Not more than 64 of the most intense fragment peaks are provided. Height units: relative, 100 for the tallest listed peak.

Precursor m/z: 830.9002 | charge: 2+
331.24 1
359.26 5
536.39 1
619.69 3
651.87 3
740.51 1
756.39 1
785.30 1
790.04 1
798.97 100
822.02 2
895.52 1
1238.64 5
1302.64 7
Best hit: [TMT6plex]-EPYM[Oxidation]C[Carbamidomethyl]AQC[Carbamidomethyl]K[TMT6plex]
Probability: 90%
Mods: a TMT 6/10/11-plex tag on the N-terminus, oxidation on M4, carbamidomethylation on C5, carbamidomethylation on C8 and a TMT 6/10/11-plex tag on K9; Formula: C64[13C]8H115N15[15N]2O21S3; Mass error: +2.0 ppm; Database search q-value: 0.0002; Taxon: Homo sapiens
Peak labels:
| m/z | ion |
|---|---|
| 536.39 | y2 |
| 895.52 | y5 |
| 1302.64 | y8 |
| 651.87 | y8^2+ |
| 359.26 | b1 |
| 331.24 | a1 |

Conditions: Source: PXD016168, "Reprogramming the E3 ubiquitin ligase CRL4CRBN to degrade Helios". The material is from Homo sapiens. Conditions of this sample: run type: fraction series; strain: Jurkat; material: cells; health: T-cell acute lymphoblastic leukemia cell line; time: 4 hours; tmt channels: vehicle (DMSO) x3, ALV1 1 µM, ALV2 1 µM; fraction: 16. Protein cleavage by trypsin. Instrument used: Orbitrap Fusion Lumos. Fragmentation used: CID. Expect fragment mass errors of up to 0.5 m/z.